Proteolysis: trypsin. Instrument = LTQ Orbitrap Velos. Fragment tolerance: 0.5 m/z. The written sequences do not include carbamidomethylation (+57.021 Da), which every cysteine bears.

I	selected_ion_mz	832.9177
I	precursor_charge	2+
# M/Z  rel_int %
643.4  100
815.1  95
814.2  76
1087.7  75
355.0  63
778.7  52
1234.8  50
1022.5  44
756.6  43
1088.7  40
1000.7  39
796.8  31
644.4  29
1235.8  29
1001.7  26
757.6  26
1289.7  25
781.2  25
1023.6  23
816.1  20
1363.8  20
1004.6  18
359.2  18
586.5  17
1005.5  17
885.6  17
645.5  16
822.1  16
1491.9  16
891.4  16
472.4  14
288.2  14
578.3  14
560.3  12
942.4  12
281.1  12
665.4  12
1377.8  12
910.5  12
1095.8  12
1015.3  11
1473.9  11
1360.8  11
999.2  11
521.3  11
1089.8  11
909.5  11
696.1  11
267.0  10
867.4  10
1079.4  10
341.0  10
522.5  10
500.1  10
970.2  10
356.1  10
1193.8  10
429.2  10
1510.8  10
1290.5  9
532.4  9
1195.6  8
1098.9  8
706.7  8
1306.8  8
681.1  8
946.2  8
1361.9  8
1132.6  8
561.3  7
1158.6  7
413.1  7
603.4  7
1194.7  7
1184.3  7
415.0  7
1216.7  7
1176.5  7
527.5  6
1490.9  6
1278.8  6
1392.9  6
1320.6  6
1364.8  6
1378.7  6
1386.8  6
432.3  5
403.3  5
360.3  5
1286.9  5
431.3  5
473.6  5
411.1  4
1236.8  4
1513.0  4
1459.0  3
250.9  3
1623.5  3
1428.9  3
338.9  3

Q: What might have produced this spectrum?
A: GPFEFSDELGNLAIR (99%)

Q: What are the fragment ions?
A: 643.4: y6; 1087.7: y10; 1234.8: y11; 1022.5: b9; 756.6: y7; 1088.7: y10 isotope; 1000.7: y9; 644.4: y6 isotope; 1235.8: y11 isotope; 1001.7: y9 isotope; 757.6: y7 isotope; 1289.7: b12-NH3; 1023.6: b9 isotope; 1363.8: y12; 1004.6: b9-H2O; 359.2: y3; 586.5: y5; 885.6: y8; 891.4: b8-H2O; 472.4: y4; 578.3: b5; 560.3: b5-H2O; 665.4: b6; 1377.8: b13; 1360.8: b13-NH3; 909.5: b8; 1510.8: y13; 1290.5: b12-NH3 isotope; 1306.8: b12; 1361.9: b13-NH3 isotope; 1216.7: y11-H2O; 1176.5: b11-NH3; 1490.9: b14; 1278.8: a12; 1364.8: y12 isotope; 1378.7: b13 isotope; 403.3: a4; 360.3: y3 isotope; 431.3: b4; 473.6: y4 isotope

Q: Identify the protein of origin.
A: Beta-adaptin-like protein (POPTR_006G243100, B9H9C3, Populus trichocarpa), residues 608 to 622 (not unique: other genes encoding it, 2).

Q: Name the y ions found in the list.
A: y3, y4, y5, y6, y7, y8, y9, y10, y11, y12 and y13.

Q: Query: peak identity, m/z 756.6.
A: You are looking at y7 at m/z 756.6, which corresponds to the last 7 residues (LGNLAIR), charge 1+.

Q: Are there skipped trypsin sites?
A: None present.